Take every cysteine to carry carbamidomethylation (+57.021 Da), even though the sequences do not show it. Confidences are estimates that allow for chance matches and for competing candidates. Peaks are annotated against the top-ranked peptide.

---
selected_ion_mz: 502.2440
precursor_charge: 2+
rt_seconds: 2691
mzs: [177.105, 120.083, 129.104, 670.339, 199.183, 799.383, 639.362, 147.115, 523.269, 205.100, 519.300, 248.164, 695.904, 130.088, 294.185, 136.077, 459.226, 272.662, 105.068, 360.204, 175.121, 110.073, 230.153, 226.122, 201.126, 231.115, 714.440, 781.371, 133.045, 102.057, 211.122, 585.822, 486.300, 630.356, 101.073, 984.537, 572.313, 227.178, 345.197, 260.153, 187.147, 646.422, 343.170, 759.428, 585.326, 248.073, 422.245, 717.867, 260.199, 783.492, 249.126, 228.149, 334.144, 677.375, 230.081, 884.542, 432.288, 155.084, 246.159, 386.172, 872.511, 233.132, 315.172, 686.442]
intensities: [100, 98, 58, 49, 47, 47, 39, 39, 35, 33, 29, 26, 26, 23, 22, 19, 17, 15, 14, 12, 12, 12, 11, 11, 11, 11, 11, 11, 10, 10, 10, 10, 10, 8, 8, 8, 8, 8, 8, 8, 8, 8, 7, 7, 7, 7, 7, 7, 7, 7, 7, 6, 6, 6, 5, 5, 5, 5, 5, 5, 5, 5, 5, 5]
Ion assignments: imm. E at 102.057, imm. F at 120.083, imm. Y at 136.077, y1 at 175.121, a2 at 177.105, b2 at 205.100, y2-H2O at 228.149, y2 at 246.159, b3 at 334.144, y3 at 360.204, y4 at 523.269, y5 at 670.339, y6-H2O at 781.371, y6 at 799.383
Ranked matches:
1. GFEFYNAR (very strong)
Chemical formula: C47H62N12O13 | Mass error: +17.4 ppm | Share of listed intensity explained: 41% | Backbone bonds with an ion: 6 of 7
Probable second peptide in the scan: IIARPYLGTPGAFK, 3+, precursor 501.97. Ions: y1 at 147.115, b2 at 227.178, y2 at 294.185, y4 at 422.245, y5 at 519.300, y7 at 677.375, b6 at 714.440, b8 at 884.542

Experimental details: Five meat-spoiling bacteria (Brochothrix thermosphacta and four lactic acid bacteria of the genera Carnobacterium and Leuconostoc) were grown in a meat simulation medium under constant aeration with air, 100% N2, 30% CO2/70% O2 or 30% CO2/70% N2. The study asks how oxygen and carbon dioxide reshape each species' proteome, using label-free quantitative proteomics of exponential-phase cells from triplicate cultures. Recorded for this sample: material: bacterial cells; medium: meat simulation medium; time: exponential growth phase. The peptides come from proteins digested with trypsin. Note that the data were acquired on Q Exactive HF-X with HCD fragmentation.